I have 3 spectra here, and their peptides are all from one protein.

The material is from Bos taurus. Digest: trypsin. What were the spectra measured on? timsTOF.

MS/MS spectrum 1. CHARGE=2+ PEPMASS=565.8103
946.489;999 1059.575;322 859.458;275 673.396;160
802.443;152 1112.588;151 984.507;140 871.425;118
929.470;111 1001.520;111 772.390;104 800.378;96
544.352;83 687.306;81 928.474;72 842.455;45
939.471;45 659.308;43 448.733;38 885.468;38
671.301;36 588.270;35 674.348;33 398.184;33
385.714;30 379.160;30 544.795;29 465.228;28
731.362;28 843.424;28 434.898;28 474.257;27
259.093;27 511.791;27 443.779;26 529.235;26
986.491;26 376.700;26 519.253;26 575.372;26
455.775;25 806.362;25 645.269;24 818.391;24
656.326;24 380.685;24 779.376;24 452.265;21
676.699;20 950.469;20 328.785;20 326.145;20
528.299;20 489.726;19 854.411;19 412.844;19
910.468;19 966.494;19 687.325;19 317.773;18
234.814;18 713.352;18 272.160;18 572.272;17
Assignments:
259.093 int(EE)
272.160 b_3+
544.352 y_5+
673.396 y_6+
772.390 a_8+
800.378 b_8+
802.443 y_7+
843.424 a_9+
859.458 y_8+
871.425 b_9+
928.474 y_9-H2O+
929.470 y_9-NH3+
946.489 y_9+
966.494 b_10-H2O+
984.507 b_10+
1059.575 y_10+
Putative peptide: ALSGEERGALK
Reliability: high

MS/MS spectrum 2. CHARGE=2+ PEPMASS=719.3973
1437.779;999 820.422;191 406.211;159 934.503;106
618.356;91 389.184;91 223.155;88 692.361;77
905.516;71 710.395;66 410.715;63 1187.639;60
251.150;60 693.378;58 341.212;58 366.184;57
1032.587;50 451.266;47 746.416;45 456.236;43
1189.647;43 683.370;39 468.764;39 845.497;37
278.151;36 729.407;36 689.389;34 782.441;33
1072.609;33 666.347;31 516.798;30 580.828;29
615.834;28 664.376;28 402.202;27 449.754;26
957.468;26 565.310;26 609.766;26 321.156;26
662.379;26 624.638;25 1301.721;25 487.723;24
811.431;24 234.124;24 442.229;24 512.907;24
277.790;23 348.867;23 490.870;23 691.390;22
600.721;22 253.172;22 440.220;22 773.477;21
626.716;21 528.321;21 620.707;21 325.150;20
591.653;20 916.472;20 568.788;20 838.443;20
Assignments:
223.155 a_2+
251.150 b_2+
278.151 y_2+
366.184 b_3+
389.184 y_3-NH3+
402.202 b_7-NH3++
406.211 y_3+
410.715 b_7++
442.229 int(DLNV)
516.798 b_9++
580.828 b_10++
618.356 y_5+
664.376 a_6+
692.361 b_6+
710.395 prec-H2O++
729.407 y_6-NH3+
746.416 y_6+
820.422 b_7+
845.497 y_7+
916.472 b_8-NH3+
1032.587 b_9+
1072.609 y_9+
1187.639 y_10+
1437.779 prec+
Putative peptide: HIDLNVQLVQMK
Reliability: high

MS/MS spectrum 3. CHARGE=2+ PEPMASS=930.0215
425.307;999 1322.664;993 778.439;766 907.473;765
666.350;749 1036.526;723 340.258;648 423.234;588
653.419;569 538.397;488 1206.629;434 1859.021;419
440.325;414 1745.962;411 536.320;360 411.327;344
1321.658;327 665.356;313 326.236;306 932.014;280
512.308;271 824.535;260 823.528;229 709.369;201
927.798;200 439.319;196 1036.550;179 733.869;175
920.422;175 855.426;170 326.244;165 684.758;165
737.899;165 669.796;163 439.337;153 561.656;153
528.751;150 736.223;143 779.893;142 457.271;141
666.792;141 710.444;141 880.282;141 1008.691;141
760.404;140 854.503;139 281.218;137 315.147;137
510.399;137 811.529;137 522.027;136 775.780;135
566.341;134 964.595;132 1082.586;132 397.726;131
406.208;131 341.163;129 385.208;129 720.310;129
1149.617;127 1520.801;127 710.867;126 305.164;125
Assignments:
305.164 y_2-NH3+
326.244 int(LIV)
340.258 b_3+
385.208 int(VDGL)
406.208 y_3-NH3+
423.234 y_3+
510.399 a_5+
536.320 y_4+
538.397 b_5+
653.419 b_6+
665.356 y_5+
710.444 b_7+
710.867 y_12++
760.404 y_13++
778.439 y_6+
823.528 b_8+
907.473 y_7+
1036.526 y_8+
1149.617 y_9+
1206.629 y_10+
1321.658 y_11+
1745.962 y_15+
Putative peptide: LLIVVDGLEELELTFR
Reliability: high

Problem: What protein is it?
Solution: NACHT, LRR and PYD domains-containing protein 5 (NLRP5, Q647I9).

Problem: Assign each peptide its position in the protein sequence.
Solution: LLIVVDGLEELELTFR (257-272), ALSGEERGALK (420-430), HIDLNVQLVQMK (524-535).

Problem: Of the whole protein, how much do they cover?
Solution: 39 of its 1098 residues (4%).